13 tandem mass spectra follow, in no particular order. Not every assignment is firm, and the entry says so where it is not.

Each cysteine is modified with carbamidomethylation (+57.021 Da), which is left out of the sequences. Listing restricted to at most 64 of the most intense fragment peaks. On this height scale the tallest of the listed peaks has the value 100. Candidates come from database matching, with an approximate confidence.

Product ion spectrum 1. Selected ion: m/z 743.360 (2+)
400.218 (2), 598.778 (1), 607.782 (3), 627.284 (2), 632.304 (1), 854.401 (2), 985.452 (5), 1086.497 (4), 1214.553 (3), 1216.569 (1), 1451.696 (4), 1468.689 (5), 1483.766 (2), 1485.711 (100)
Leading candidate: GK[hydroxyisobutyryl]QTMQVDEHAR, about even
Precursor neutral mass: 1484.705 Da
Labelled peaks: 1485.711: p, 985.452: y8, 1086.497: y9, 1214.553: y10, 607.782: y10²⁺, 854.401: y7, 400.218: b3, 627.284: y5, 632.304: b5, 598.778: y10-H2O²⁺

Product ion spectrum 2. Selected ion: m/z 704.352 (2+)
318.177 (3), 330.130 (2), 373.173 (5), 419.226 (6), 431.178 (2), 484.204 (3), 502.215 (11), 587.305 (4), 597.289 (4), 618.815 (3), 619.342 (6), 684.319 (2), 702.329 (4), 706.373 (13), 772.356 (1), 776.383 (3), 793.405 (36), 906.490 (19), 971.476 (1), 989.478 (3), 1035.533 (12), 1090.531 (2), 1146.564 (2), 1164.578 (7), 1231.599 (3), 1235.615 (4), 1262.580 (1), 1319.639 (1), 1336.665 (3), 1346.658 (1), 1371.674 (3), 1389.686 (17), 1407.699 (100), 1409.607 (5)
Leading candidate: ATAEEISSK[Lactyl]TGNK, highly likely
Molecular formula: C57H98N16O25
Precursor neutral mass: 1406.689 Da
Labelled peaks: 1407.699: p, 793.405: y7, 906.490: y8, 706.373: y6, 1035.533: y9, 502.215: b5, 1164.578: y10, 419.226: y4, 619.342: y5, 373.173: b4, 1235.615: y11, 597.289: b6-H2O, 702.329: b7, 1336.665: y12, 318.177: y3, 989.478: b9, 776.383: y7-NH3, 484.204: b5-H2O, 1090.531: b10, 684.319: b7-H2O, 330.130: int(AEE), 1146.564: y10-H2O, 431.178: int(TAEE), 971.476: b9-H2O, 1319.639: y12-NH3

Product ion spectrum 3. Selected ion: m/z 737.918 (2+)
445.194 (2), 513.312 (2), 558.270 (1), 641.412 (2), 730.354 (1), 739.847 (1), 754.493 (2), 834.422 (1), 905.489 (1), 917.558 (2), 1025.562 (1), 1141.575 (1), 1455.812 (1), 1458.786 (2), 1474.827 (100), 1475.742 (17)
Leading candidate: K[Lactyl]EDLYLKPIQR, about even
Precursor neutral mass: 1473.821 Da
Labelled peaks: 1474.827: p, 513.312: y4, 917.558: y7, 754.493: y6, 445.194: b3, 641.412: y5, 834.422: b6, 558.270: b4

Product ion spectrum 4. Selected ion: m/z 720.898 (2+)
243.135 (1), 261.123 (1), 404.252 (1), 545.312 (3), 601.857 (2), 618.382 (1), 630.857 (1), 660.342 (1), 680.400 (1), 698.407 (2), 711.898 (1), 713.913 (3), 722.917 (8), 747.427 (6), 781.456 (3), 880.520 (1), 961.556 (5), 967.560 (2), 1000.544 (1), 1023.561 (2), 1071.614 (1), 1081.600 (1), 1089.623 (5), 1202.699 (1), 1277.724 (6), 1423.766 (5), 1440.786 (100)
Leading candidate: YPVNSVNILK[hydroxyisobutyryl]AH, about even
Precursor neutral mass: 1439.781 Da
Labelled peaks: 1440.786: p, 1277.724: y11, 781.456: y6, 967.560: y8, 630.857: y11-NH3²⁺, 1081.600: y9, 660.342: b6, 1000.544: b9, 711.898: p-H2O²⁺, 880.520: y7, 261.123: b2

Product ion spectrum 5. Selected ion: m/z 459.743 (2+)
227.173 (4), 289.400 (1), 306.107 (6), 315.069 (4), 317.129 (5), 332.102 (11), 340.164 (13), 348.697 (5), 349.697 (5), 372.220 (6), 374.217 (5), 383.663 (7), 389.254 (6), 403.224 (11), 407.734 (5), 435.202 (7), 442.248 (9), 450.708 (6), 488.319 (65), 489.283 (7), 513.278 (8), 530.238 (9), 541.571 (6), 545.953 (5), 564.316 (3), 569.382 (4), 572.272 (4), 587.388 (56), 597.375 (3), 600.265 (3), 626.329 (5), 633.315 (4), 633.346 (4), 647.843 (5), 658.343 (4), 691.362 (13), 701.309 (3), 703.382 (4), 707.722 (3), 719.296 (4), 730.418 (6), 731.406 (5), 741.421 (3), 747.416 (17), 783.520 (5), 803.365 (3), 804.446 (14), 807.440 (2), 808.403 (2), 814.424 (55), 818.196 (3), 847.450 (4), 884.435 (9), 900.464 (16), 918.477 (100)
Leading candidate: NGCVVK[hydroxyisobutyryl]R, highly likely
Molecular formula: C37H67N13O12S
Precursor neutral mass: 917.471 Da
Labelled peaks: 918.477: p, 488.319: y3, 587.388: y4, 747.416: y5, 804.446: y6, 332.102: b3, 530.238: b5, 389.254: y2, 372.220: y2-NH3, 374.217: y5²⁺, 317.129: int(GCV)

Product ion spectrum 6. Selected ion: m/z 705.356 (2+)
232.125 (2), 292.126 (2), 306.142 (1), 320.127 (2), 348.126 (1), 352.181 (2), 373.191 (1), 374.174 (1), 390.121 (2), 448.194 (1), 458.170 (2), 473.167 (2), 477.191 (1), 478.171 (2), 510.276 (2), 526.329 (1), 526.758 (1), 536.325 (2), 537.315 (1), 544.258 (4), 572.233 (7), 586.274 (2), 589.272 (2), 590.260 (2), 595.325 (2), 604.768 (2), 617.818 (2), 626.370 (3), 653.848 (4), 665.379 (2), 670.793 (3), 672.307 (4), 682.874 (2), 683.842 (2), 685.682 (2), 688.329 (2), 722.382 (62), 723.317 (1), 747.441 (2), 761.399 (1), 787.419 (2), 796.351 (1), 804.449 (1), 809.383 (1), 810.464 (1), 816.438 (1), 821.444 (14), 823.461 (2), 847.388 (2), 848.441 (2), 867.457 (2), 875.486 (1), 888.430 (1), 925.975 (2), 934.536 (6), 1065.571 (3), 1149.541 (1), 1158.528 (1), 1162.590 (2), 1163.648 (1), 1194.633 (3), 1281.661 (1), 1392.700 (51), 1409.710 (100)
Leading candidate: QSEMLVGEFK[hydroxyisobutyryl]R, highly likely
Molecular formula: C61H100N16O20S
Precursor neutral mass: 1408.697 Da
Labelled peaks: 1409.710: p, 722.382: y5, 821.444: y6, 572.233: b5-NH3, 934.536: y7, 1065.571: y8, 1194.633: y9, 536.325: y3, 688.329: b6, 589.272: b5, 458.170: b4-H2O, 374.174: int(EML), 1281.661: y10

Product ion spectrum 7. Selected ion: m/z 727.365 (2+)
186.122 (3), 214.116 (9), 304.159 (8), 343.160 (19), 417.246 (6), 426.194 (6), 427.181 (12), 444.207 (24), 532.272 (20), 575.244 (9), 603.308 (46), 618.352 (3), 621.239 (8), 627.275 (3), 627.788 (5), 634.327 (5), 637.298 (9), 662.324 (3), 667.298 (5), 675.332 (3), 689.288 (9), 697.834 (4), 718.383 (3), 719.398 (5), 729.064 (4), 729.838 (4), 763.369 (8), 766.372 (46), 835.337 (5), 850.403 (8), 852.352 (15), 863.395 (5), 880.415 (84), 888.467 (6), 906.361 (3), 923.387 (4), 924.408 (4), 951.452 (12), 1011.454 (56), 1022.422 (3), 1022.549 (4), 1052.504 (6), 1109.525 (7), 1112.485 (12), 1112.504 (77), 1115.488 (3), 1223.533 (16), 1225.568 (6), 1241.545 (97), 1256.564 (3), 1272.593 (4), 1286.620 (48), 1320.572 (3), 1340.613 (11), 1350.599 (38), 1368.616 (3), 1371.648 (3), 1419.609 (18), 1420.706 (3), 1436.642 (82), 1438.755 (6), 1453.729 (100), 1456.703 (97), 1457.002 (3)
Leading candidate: MGIK[Lactyl]TSEGTPGFR selected as M+1, less likely
Precursor neutral mass: 1452.715 Da (M+1 peak)
Labelled peaks: 603.308: b5, 951.452: y9, 763.369: y7, 850.403: y8, 634.327: y6

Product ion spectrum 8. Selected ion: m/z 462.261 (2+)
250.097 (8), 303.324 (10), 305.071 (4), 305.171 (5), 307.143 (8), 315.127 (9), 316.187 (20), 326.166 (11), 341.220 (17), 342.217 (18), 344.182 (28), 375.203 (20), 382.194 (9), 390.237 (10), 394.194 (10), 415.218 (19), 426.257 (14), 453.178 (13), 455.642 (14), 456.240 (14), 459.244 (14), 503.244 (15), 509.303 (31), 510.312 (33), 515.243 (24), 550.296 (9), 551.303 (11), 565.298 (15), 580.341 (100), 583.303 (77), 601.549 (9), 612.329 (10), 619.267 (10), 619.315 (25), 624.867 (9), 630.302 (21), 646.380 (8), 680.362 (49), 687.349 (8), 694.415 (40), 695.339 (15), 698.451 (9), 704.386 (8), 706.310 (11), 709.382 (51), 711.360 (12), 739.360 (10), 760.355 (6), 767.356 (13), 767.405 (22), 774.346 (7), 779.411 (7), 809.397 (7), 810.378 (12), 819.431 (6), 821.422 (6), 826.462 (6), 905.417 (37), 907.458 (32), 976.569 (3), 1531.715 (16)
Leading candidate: K[hydroxyisobutyryl]EAPAPPK, highly likely
Molecular formula: C42H70N10O13
Precursor neutral mass: 922.507 Da
Labelled peaks: 580.341: y6, 583.303: b5, 709.382: y7, 680.362: b6, 509.303: y5, 344.182: b2, 316.187: a2, 415.218: b3, 341.220: y3, 565.298: b5-H2O, 326.166: b2-H2O

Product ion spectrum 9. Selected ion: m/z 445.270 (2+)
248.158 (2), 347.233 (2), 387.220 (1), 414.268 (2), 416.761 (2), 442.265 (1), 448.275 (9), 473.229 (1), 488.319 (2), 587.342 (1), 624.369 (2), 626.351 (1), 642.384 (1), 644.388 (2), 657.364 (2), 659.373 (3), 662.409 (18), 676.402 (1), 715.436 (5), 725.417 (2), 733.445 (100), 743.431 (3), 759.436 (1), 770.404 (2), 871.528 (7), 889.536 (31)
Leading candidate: GVAK[hydroxyisobutyryl]TVTK, highly likely
Molecular formula: C39H72N10O13
Precursor neutral mass: 888.525 Da
Labelled peaks: 733.445: y6, 889.536: p, 662.409: y5, 448.275: y4, 715.436: y6-H2O, 743.431: b7, 725.417: b7-H2O, 624.369: b6-H2O, 248.158: y2, 644.388: y5-H2O, 347.233: y3, 414.268: a4, 416.761: y7²⁺, 642.384: b6, 442.265: b4

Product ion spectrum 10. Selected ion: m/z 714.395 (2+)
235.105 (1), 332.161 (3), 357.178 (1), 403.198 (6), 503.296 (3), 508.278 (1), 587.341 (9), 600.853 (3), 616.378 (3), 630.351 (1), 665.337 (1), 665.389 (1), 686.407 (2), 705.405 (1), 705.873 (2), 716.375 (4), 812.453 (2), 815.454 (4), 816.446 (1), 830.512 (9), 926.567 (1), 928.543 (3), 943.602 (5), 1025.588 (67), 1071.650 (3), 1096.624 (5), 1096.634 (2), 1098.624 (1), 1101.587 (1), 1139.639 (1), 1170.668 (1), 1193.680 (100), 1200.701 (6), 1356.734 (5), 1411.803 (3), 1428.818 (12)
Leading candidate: AYPAPLEVPK[hydroxyisobutyryl]EK, more likely than not / AYPAPLEVPKEK[hydroxyisobutyryl], less likely
Same sequence; the site is what is uncertain.
Precursor neutral mass: 1426.775 Da
Labelled peaks for the first candidate: 1193.680: y10, 1025.588: y8, 587.341: y4, 403.198: b4, 1356.734: y11, 1096.624: y9, 815.454: y6, 928.543: y7, 332.161: b3, 686.407: y5, 705.873: p-NH3²⁺, 508.278: int(PAPLE), 235.105: b2

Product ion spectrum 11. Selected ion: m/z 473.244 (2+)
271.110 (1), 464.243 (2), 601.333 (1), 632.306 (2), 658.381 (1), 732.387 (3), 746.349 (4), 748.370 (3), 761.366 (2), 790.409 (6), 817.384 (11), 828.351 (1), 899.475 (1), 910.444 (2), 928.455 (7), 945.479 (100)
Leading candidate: KANFK[hydroxyisobutyryl]DH, highly likely
Molecular formula: C42H64N12O13
Precursor neutral mass: 944.473 Da
Labelled peaks: 945.479: p, 817.384: y6, 790.409: b6, 746.349: y5, 632.306: y4, 464.243: p-H2O²⁺

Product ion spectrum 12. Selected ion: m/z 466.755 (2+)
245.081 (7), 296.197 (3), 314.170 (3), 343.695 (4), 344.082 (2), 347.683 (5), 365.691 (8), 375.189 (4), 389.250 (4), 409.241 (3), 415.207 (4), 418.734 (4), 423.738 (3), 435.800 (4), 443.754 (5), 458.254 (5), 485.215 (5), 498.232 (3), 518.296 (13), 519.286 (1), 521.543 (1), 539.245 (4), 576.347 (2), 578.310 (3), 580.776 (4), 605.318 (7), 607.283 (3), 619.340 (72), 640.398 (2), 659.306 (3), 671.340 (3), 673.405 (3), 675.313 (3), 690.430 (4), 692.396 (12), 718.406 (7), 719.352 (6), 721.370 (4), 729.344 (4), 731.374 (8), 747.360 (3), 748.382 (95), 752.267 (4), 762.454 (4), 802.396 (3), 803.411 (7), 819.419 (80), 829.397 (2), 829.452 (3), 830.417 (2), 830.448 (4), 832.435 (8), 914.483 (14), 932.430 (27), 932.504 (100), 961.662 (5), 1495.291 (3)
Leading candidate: LAETEK[hydroxyisobutyryl]R, highly likely
Molecular formula: C39H69N11O15
Precursor neutral mass: 931.495 Da
Labelled peaks: 932.504: p, 748.382: y5, 819.419: y6, 619.340: y4, 518.296: y3, 365.691: y5-H2O²⁺, 389.250: y2, 314.170: b3, 802.396: y6-NH3

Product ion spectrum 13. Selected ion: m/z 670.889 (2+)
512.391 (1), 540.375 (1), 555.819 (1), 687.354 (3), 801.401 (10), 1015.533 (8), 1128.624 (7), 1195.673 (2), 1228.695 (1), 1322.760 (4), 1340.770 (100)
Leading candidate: LVIK[hydroxyisobutyryl]NQQFHK, about even
Precursor neutral mass: 1339.763 Da
Labelled peaks: 1340.770: p, 801.401: y6, 1015.533: y7, 1128.624: y8, 687.354: y5, 540.375: b4

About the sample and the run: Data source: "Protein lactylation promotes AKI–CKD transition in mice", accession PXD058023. Sample: Mus musculus. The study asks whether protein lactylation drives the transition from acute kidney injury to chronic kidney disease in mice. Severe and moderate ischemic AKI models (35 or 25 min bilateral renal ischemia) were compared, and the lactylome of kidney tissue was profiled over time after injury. enzyme=trypsin. Acquisition instrument: timsTOF Pro. The peak lists were processed by MaxQuant, which moves fragments of known charge to their 1+ m/z.